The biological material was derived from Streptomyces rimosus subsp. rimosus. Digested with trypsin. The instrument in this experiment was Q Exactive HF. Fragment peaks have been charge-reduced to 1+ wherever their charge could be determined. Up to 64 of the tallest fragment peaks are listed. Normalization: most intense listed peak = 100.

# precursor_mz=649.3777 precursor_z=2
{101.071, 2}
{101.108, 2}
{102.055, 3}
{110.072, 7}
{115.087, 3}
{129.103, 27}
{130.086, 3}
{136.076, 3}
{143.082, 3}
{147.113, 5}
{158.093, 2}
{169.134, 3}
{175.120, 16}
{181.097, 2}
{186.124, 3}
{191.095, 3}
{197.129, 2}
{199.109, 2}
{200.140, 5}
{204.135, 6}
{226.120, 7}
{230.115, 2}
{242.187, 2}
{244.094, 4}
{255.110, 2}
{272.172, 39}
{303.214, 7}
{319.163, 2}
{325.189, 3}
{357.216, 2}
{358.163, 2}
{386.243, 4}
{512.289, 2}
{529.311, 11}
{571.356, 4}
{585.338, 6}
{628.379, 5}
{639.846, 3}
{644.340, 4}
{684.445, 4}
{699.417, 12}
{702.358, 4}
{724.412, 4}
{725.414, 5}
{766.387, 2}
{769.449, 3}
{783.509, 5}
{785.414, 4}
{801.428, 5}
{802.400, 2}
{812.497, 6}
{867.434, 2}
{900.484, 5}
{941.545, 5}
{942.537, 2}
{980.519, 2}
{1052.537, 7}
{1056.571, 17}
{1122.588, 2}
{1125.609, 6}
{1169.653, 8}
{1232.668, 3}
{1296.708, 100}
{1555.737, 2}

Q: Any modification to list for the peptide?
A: No, none.

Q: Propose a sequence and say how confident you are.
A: KLDELAVPEKR - very strong

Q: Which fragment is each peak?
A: 101.108 is a_1; 102.055 is Imm-E; 158.093 is y_1-NH3; 175.120 is y_1; 242.187 is b_2; 303.214 is y_2; 357.216 is b_3; 358.163 is internal-LDE; 512.289 is y_4-NH3; 529.311 is y_4; 585.338 is y_10(2+); 628.379 is y_5; 699.417 is y_6; 769.449 is b_7; 812.497 is y_7; 941.545 is y_8; 1056.571 is y_9; 1169.653 is y_10

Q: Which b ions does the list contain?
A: b2, b3 and b7.

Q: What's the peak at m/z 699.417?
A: The peak at m/z 699.417 is assigned to y_6, which represents the last 6 residues (AVPEKR), charge 1+.

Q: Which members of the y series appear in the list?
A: y1, y2, y4, y5, y6, y7, y8, y9 and y10.

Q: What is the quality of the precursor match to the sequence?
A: The error is +0.5 ppm relative to the theoretical m/z of 649.3774.